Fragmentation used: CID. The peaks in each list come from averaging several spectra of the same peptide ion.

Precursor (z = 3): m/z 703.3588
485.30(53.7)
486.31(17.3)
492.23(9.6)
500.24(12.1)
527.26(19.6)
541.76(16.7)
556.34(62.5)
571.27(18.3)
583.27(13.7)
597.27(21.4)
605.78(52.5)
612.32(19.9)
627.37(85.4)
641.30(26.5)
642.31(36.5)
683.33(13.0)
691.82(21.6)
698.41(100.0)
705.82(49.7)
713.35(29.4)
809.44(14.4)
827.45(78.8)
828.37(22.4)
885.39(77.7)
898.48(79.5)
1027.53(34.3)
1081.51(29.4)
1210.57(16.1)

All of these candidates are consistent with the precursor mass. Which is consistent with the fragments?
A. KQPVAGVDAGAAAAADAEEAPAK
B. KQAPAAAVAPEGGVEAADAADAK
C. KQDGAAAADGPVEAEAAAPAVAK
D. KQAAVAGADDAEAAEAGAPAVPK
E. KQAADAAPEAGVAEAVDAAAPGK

(C)

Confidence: 0.99
Fragment annotation:
* 698.41 = y8
* 627.37 = y7
* 898.48 = y10
* 827.45 = y9
* 885.39 = b10
* 556.34 = y6
* 485.30 = y5
* 605.78 = b13(2+)
* 705.82 = b15(2+)
* 642.31 = b7
* 1027.53 = y11
* 713.35 = b8
* 1081.51 = b12
* 641.30 = b14(2+)
* 828.37 = b9
* 597.27 = b13-NH3(2+)
* 612.32 = y13(2+)
* 571.27 = b6
* 486.31 = y5+i
* 809.44 = y9-H2O
* 500.24 = b5